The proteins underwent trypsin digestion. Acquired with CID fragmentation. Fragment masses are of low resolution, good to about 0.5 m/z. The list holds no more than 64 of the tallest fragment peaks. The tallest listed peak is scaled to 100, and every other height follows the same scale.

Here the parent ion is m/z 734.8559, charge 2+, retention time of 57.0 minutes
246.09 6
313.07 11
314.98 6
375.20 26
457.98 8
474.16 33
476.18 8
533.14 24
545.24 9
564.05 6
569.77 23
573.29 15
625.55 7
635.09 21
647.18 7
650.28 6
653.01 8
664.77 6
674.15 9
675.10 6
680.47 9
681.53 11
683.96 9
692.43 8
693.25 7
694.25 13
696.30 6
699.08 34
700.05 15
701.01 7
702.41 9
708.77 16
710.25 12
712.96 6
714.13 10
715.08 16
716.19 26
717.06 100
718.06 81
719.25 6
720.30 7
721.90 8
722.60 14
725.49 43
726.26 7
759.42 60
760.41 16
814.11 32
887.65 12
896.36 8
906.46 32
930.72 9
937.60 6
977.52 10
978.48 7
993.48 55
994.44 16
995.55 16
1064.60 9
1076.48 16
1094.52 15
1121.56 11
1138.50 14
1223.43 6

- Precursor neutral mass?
  The expression (m/z − 1.00728) × 2 evaluates to 1467.697 Da.

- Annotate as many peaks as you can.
  246.09 y2 | 375.20 y3 | 474.16 y4 | 573.29 y5 | 702.41 y6 | 759.42 y7 | 906.46 y8 | 993.48 y9 | 1121.56 y10 | 635.09 y11²⁺ | 476.18 b4 | 710.25 b6 | 896.36 b8 | 1094.52 b10 | 1223.43 b11 | 545.24 b5-H2O | 692.43 b6-H2O | 977.52 b9-H2O | 1076.48 b10-H2O | 725.49 parent-H2O²⁺ | 760.41 y7+i | 994.44 y9+i

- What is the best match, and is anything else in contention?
  EAFQSFGEVVEAR
Match confidence: 0.99
Runners-up: none

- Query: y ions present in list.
  y2, y3, y4, y5, y6, y7, y8, y9, y10 and y11.

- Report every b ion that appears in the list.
  b4, b6, b8, b10 and b11.

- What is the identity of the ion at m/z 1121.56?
  The signal at m/z 1121.56 corresponds to y10, namely the last 10 residues (QSFGEVVEAR), charge 1+.